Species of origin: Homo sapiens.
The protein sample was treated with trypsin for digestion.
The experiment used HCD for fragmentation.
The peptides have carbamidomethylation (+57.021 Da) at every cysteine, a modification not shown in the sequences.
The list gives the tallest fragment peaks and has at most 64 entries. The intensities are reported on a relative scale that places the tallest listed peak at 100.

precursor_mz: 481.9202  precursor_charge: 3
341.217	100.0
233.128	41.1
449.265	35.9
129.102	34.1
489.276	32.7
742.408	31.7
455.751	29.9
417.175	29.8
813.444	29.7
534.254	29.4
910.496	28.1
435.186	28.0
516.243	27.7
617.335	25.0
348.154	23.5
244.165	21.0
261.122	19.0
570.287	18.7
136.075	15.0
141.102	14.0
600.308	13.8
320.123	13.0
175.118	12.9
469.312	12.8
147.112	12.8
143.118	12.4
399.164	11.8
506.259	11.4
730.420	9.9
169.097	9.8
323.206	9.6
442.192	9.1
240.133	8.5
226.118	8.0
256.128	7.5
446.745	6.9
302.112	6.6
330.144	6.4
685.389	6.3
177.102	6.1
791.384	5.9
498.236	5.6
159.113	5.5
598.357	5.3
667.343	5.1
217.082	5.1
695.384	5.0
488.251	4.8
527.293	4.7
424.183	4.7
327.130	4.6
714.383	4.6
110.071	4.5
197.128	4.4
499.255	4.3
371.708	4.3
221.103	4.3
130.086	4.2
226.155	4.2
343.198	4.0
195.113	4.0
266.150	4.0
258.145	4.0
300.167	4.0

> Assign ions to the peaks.
147.112 y1+ | 244.165 y2+ | 341.217 y3+ | 469.312 y4+ | 598.357 y5+ | 685.389 y6+ | 343.198 y6++ | 742.408 y7+ | 371.708 y7++ | 813.444 y8+ | 910.496 y9+ | 455.751 y9++ | 261.122 b2+ | 348.154 b3+ | 435.186 b4+ | 534.254 b5+ | 129.102 y1-H2O+ | 130.086 y1-NH3+ | 226.155 y2-H2O+ | 323.206 y3-H2O+ | 446.745 y9-H2O++ | 330.144 b3-H2O+ | 417.175 b4-H2O+ | 516.243 b5-H2O+ | 233.128 a2+ | 506.259 a5+ | 141.102 internal PA-CO | 169.097 internal PA | 195.113 internal PP | 197.128 internal VP | 217.082 internal SE | 226.118 internal PAG | 240.133 internal EK-H2O | 258.145 internal EK | 442.192 internal PAGSE | 570.287 internal PAGSEK | 136.075 imm Y

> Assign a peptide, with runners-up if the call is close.
PYSSVPAGSEKPPK - near certain

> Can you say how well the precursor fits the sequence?
Calculation gives m/z 481.9208, hence an error of -1.2 ppm.

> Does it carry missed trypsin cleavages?
Count: 0.